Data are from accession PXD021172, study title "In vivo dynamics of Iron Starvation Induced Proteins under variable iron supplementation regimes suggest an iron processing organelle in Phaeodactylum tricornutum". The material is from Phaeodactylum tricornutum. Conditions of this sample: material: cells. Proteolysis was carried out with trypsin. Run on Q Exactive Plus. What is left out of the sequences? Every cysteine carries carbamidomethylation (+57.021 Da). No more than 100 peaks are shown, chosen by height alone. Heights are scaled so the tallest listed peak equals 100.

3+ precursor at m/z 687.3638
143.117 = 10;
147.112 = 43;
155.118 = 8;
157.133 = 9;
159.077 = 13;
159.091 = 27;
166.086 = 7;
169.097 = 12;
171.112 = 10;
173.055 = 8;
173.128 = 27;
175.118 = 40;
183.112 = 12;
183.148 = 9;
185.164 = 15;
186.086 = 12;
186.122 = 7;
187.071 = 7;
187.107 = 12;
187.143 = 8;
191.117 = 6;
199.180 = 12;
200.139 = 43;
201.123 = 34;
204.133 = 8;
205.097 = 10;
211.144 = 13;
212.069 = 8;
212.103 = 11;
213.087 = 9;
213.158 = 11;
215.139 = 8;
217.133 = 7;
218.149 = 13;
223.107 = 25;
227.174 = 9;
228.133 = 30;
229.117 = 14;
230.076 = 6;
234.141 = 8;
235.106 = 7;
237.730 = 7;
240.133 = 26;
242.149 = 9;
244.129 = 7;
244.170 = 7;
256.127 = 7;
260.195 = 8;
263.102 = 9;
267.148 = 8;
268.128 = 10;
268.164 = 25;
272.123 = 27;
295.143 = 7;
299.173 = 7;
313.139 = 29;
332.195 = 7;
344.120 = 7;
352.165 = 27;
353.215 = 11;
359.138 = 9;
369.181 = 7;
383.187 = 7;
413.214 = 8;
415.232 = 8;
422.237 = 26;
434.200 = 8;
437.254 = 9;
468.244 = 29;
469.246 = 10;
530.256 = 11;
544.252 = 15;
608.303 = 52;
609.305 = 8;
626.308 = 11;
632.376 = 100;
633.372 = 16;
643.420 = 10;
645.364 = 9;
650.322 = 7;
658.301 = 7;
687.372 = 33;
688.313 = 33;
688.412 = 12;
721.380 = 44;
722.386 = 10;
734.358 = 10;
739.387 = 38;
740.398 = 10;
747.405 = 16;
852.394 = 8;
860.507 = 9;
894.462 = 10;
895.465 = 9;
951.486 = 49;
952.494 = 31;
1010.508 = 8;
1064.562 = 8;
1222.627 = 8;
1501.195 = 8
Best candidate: PAALDGTLVGDVGFDPLGFAK
Posterior probability: 99%
Alternative assignments: none in contention
Molecular formula: C95H146N22O29
Error: +3.4 ppm
Explained intensity: 56%
Bond coverage: 17 of 20
Neutral mass: 2059.070 Da
Residues whose order the peaks leave open: P1-A2, G6-T7, G10-D11
Assigned peaks:
- y1, 147.11
- y2, 218.15
- y3^2, 183.11
- y4, 422.24
- y5^2, 268.16
- y6, 632.38
- y7, 747.41
- y8, 894.46
- y9, 951.49
- y12, 1222.63
- b2, 169.10
- b3, 240.13
- b4, 353.22
- b5, 468.24
- b7, 626.31
- b8, 739.39
- b11, 1010.51
- y2-H2O, 200.14
- y2-NH3, 201.12
- b7-H2O, 608.30
- b8-H2O, 721.38
- int(LG-CO), 143.12
- int(GT), 159.08
- int(LG), 171.11
- int(DG), 173.06
- int(PL-CO), 183.15
- int(LV-CO), 185.16
- int(TL-CO), 187.14
- int(GF), 205.10
- int(PL), 211.14
- int(DP), 213.09
- int(LV), 213.16
- int(TL), 215.14
- int(LD), 229.12
- int(FD-CO), 235.11
- int(FD), 263.10
- int(VGD), 272.12
- int(DPLG), 383.19
- int(PLGF), 415.23
- b5 13C, 469.25
- b7-H2O 13C, 609.31
- b8-H2O 13C, 722.39
- y8 13C, 895.47
- y9 13C, 952.49